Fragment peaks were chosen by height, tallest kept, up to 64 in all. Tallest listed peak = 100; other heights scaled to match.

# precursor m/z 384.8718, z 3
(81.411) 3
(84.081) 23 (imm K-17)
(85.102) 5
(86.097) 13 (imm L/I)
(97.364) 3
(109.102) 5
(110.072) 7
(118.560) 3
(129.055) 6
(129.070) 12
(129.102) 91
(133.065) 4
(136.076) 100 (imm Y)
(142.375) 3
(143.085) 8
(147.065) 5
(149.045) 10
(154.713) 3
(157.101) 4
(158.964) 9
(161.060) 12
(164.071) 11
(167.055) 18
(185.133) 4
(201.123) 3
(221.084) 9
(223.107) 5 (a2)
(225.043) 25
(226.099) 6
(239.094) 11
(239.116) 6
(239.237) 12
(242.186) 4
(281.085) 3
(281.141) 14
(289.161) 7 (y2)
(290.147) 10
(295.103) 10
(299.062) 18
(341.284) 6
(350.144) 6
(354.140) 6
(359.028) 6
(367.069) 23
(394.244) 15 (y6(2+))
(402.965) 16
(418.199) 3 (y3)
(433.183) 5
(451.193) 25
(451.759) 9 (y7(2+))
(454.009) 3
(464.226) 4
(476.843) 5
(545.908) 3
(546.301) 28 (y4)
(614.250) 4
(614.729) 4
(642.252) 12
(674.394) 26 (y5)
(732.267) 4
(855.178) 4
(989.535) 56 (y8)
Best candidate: YSDLKKENR
Estimated probability: 99%
PTMs: none | Chemical formula: C49H81N15O17 | Calculated monoisotopic mass: 1151.5935 Da | Mass error: +0.1 ppm | Matched intensity: 37% | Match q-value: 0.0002 | Measured neutral mass: 1151.594 Da

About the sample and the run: The sample derives from Flavobacterium johnsoniae. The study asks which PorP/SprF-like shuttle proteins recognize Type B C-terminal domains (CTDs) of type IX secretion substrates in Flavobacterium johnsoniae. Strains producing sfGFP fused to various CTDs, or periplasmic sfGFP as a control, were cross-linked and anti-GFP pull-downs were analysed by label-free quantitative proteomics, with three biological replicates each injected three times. The sample: strain: CJ1827 (streptomycin-resistant derivative of ATCC 17061); material: cell lysate; medium: Casitone Yeast Extract (CYE); extract: anti-GFP co-immunoprecipitation after DSSO cross-linking. Cleavage enzyme: trypsin. Spectra from Q Exactive Plus. Fragment peaks have been charge-reduced to 1+ wherever their charge could be determined.